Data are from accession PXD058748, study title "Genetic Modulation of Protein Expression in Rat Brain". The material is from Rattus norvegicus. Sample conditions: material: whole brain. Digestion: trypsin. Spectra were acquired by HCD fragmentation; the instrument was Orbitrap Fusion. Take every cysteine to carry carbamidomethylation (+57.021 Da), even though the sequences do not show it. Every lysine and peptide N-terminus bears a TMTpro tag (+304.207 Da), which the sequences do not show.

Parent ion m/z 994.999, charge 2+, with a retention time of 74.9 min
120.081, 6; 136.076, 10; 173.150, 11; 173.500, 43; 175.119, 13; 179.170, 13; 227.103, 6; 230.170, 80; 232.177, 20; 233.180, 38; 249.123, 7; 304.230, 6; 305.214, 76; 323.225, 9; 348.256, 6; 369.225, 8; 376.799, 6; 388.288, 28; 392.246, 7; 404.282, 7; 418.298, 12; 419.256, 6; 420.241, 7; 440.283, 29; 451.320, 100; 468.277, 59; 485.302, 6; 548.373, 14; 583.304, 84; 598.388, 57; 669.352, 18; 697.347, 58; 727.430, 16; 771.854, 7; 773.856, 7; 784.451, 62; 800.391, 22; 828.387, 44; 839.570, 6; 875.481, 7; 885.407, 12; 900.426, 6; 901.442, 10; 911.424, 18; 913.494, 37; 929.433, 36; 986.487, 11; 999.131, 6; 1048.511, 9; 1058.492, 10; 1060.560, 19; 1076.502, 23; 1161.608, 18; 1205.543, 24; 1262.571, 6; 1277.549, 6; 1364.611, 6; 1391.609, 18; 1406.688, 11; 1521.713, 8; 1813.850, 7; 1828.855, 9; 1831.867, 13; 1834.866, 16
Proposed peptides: {"YDNMTFEGEFK": "very high"}
PTMs: only the fixed ones; Molecular formula: C78[13C]14H135N15[15N]4O27S; Theoretical neutral mass: 1987.9847 Da; Bond coverage: 10 of 10; Protein match: MORN repeat-containing protein 4 (Morn4, Q5BJS9); Position in protein: 80-90; Precursor neutral mass: 1987.983 Da
Assignments: 120.08: imm(F), 136.08: imm(Y), 249.12: internal TF, 305.21: whole tag, 440.28: a1+, 451.32: y1+, 468.28: b1+, 583.30: b2+, 598.39: y2+, 669.35: a3+, 697.35: b3+, 727.43: y3+, 784.45: y4+, 800.39: a4+, 828.39: b4+, 901.44: a5+, 911.42: b5-H2O+, 913.49: y5+, 929.43: b5+, 986.49: parent-NH3++, 1048.51: a6+, 1058.49: b6-H2O+, 1060.56: y6+, 1076.50: b6+, 1161.61: y7+, 1205.54: b7+, 1262.57: b8+, 1391.61: b9+, 1406.69: y9+, 1521.71: y10+